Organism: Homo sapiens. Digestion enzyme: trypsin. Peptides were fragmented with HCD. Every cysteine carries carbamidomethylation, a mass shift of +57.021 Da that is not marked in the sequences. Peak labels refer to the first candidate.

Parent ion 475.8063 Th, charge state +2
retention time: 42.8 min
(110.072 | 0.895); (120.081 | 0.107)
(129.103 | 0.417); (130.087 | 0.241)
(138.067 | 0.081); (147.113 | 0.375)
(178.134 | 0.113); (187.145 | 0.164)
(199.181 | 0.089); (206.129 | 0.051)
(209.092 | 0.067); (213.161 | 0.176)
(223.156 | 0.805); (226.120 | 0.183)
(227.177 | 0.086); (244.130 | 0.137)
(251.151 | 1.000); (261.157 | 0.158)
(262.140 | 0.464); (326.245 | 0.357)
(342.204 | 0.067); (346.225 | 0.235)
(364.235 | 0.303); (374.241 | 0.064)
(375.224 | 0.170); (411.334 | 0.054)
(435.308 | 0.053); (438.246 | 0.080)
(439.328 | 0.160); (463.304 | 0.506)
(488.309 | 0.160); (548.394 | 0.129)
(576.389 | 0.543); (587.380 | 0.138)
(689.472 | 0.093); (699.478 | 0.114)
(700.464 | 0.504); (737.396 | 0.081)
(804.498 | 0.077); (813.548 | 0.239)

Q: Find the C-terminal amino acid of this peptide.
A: K (lysine).

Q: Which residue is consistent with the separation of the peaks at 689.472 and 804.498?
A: Taking the difference yields 115.026, in agreement with asparagine (N) with deamidation, residue mass 115.027.

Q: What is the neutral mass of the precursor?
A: The expression (m/z − 1.00728) × 2 evaluates to 949.598 Da.

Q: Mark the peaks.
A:
m/z 147.11: y1 +K
m/z 262.14: y2 +N[Deamidated]
m/z 375.22: y3 +I
m/z 488.31: y4 +L
m/z 587.38: y5 +V
m/z 700.46: y6 +I
m/z 813.55: y7 +L
m/z 251.15: b2 +HL
m/z 364.24: b3 +I
m/z 463.30: b4 +V
m/z 576.39: b5 +L
m/z 689.47: b6 +I
m/z 804.50: b7 +N[Deamidated]
m/z 129.10: y1-H2O
m/z 130.09: y1-NH3
m/z 244.13: y2-H2O
m/z 346.23: b3-H2O
m/z 223.16: a2
m/z 435.31: a4
m/z 548.39: a5
m/z 199.18: internal LI-CO
m/z 213.16: internal IV
m/z 227.18: internal LI
m/z 326.25: internal LIV
m/z 342.20: internal LIN[Deamidated]
m/z 439.33: internal LIVL
m/z 110.07: H immonium

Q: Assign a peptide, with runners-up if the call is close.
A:
1. HLIVLIN[Deamidated]K 99%